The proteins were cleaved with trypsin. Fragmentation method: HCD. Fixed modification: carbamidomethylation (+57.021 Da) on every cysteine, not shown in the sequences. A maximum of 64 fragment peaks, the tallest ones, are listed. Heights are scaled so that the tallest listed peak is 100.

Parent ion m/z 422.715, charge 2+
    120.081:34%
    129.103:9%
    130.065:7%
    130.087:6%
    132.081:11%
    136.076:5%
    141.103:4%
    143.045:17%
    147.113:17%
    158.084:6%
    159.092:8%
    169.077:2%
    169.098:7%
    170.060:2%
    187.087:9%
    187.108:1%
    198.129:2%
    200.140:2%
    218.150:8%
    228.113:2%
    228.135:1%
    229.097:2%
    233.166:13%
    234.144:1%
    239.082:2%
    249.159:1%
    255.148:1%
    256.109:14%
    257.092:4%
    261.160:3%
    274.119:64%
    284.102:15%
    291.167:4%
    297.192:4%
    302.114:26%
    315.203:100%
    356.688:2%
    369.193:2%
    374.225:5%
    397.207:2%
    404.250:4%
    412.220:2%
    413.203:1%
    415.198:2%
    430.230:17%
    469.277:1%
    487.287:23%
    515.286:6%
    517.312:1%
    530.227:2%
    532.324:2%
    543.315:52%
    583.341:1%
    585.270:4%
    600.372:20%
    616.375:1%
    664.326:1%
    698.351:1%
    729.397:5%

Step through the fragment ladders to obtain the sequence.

Charge 2+ and m/z 422.715 put the neutral mass of the precursor at 843.415 Da.

The y ladder begins at 19.018 (water plus a proton) and is read from the C-terminus:
y1 147.113: +128.095 = K
y2 218.150: +71.037 = A
y3 315.203: +97.053 = P
y4 430.230: +115.027 = D
y5 543.315: +113.085 = L/I
y6 729.397: +186.082 = W
Whole peptide (MH+) minus the last y ion: 115.03 = perhaps D

b series | from N-terminus | start H+ (1.007):
b2 302.114: +301.107 = possibly D + W
b3 415.198: +113.084 = L/I
b4 530.227: +115.029 = D
End of the b ladder to MH+ - H2O: 296.19 = a gap of unknown composition

Together the steps give [115.03]WLDPAK, with each open stretch written as its mass. L stands for leucine or isoleucine, which have the same mass.

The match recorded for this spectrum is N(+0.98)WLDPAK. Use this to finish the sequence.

115.03: N(+0.98), 115.027 by calculation
Calculated mass 843.413 Da; observed 843.415 Da.

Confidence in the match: 99%
Labelled peaks:
129.103  y1-H2O
130.087  y1-NH3
141.103  PA-CO internal
147.113  y1
159.092  imm. W
169.098  PA internal
200.140  y2-H2O
218.150  y2
274.119  a2
284.102  b2-H2O
297.192  y3-H2O
302.114  b2
315.203  y3
356.688  y6-NH3++
397.207  LDPA internal
412.220  y4-H2O
413.203  y4-NH3
415.198  b3
430.230  y4
530.227  b4
543.315  y5
729.397  y6